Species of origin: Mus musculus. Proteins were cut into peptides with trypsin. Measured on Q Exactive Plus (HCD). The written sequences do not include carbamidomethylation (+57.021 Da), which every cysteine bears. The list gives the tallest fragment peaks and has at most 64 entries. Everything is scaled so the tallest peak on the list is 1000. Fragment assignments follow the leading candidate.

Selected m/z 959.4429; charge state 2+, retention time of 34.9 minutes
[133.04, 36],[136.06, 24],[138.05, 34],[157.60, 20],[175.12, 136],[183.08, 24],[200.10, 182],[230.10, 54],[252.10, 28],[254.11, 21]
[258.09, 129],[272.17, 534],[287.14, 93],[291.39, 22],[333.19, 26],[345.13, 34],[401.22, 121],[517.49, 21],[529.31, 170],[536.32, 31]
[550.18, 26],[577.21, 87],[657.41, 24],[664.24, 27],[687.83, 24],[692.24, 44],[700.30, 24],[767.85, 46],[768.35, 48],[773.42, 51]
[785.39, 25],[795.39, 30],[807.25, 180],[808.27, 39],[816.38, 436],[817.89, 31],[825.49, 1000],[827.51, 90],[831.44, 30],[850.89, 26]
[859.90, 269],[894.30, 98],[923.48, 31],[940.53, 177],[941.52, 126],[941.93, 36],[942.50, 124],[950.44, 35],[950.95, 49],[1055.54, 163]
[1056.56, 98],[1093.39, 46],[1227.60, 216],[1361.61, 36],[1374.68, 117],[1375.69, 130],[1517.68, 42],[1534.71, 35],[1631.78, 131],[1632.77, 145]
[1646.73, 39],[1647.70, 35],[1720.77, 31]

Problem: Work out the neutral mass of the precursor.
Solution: The m/z less the proton mass (1.00728), all multiplied by 2, is 1916.871 Da.

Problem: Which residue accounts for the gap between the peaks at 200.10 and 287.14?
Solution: Gap: 87.04 | Match: serine (S) | Residue mass: 87.03

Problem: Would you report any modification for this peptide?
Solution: No, none to report.

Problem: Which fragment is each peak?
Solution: y(7) at 825.49, y(2) at 272.17, y(14)^2+ at 816.38, y(15)^2+ at 859.90, y(11) at 1227.60, b(2) at 200.10, y(8) at 940.53, y(4) at 529.31, y(9) at 1055.54, y(1) at 175.12, y(14) at 1631.78, y(12) 13C at 1375.69, internal PC at 258.09, y(3) at 401.22, y(12) at 1374.68, b(3) at 287.14, internal PCFGD at 577.21, internal PC-CO at 230.10, precursor-NH3^2+ at 950.95, b(10) at 1093.39, y(13)^2+ at 767.85, b(14) at 1517.68, b(15) at 1646.73, imm C(cam) at 133.04, precursor-H2O^2+ at 950.44, y(13) at 1534.71, internal SPC at 345.13, y(8)-NH3 at 923.48, y(15)-H2O^2+ at 850.89, y(5) at 657.41, y(12)^2+ at 687.83, b(2)-NH3 at 183.08

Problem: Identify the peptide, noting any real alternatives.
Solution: AQSPCFGDDDPAKKEPR [confident, 99%]

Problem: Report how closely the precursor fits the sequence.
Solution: The theoretical value, m/z 959.4416, yields a relative error of +1.3 ppm.